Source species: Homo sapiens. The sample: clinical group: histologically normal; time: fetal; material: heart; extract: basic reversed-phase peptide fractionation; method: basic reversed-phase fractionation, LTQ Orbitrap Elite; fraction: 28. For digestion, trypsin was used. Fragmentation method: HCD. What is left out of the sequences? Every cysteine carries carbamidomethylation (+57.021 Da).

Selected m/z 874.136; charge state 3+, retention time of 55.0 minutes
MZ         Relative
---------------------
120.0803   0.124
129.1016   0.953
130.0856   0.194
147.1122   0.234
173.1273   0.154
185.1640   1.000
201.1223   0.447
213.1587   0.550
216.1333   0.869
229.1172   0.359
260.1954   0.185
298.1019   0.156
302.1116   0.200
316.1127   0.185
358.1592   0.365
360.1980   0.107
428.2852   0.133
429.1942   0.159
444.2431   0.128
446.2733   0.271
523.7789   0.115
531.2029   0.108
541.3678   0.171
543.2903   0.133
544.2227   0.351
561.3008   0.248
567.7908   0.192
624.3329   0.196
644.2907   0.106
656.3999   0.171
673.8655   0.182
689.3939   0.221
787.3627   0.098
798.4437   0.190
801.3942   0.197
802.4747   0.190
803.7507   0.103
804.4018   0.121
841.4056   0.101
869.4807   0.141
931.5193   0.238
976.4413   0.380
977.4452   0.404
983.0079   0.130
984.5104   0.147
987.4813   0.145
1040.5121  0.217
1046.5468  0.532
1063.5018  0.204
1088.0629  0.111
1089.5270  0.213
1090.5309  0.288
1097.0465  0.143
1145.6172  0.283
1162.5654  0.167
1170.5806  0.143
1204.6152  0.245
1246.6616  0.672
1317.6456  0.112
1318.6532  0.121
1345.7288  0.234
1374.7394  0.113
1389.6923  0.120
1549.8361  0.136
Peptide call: IVSKIDGDKDGFVTVDELKDWIK (confidence 0.99)
Modifications: none; Matched intensity: 65%; Bonds covered: 15 of 22; Protein match: Calumenin (CALU, O43852); Organism: Homo sapiens; Measured neutral mass: 2619.386 Da; Order not shown by the fragments: I1-V2, S3-K4, G7-F12
Peak labels: imm F at 120.08 | y(1)-H2O at 129.10 | y(1)-NH3 at 130.09 | y(1) at 147.11 | internal-VT-CO at 173.13 | a(2) at 185.16 | internal-VT at 201.12 | b(2) at 213.16 | internal-SK at 216.13 | internal-ID at 229.12 | y(2) at 260.20 | internal-DW at 302.11 | internal-DEL at 358.16 | b(4) at 428.29 | internal-SKID at 444.24 | y(3) at 446.27 | y(8)^2 at 523.78 | b(5) at 541.37 | y(4)-H2O at 543.29 | y(4) at 561.30 | b(6) at 656.40 | y(5) at 689.39 | y(6) at 802.47 | y(7) at 931.52 | y(18)^2 at 1040.51 | y(8) at 1046.55 | b(20)^2 at 1088.06 | y(19)^2 at 1097.05 | y(9) at 1145.62 | y(21)^2 at 1204.62 | y(10) at 1246.66 | y(11) at 1345.73